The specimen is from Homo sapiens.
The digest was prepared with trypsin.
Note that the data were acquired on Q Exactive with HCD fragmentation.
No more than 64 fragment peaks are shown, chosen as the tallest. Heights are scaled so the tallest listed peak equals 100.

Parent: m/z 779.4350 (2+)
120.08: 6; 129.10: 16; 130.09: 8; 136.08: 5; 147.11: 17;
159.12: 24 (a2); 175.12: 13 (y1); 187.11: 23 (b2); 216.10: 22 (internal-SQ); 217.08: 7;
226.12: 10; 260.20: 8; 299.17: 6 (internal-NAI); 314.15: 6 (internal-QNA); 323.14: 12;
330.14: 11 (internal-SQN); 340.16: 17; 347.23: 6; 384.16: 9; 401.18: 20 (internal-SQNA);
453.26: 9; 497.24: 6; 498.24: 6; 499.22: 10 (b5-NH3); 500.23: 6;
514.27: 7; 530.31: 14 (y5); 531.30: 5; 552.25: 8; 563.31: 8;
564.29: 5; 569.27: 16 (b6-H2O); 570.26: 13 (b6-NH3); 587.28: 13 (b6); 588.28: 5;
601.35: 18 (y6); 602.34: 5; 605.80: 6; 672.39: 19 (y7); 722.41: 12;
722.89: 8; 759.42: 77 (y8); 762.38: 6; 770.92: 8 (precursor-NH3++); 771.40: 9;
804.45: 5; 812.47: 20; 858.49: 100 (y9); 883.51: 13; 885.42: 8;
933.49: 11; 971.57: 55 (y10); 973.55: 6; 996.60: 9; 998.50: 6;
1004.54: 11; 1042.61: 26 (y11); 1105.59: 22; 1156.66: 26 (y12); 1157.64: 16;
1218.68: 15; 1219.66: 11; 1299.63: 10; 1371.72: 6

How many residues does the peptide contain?
The peptide has 16 residues.

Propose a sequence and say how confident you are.
SVSQNAIVSAAGNIAR
Estimated probability: 0.99

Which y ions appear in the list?
y1, y5, y6, y7, y8, y9, y10, y11 and y12.

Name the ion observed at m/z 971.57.
That peak, m/z 971.57, is y10: the last 10 residues (IVSAAGNIAR), charge 1+.

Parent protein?
Nuclear pore complex protein Nup155 (NUP155, O75694), residues 317 to 332.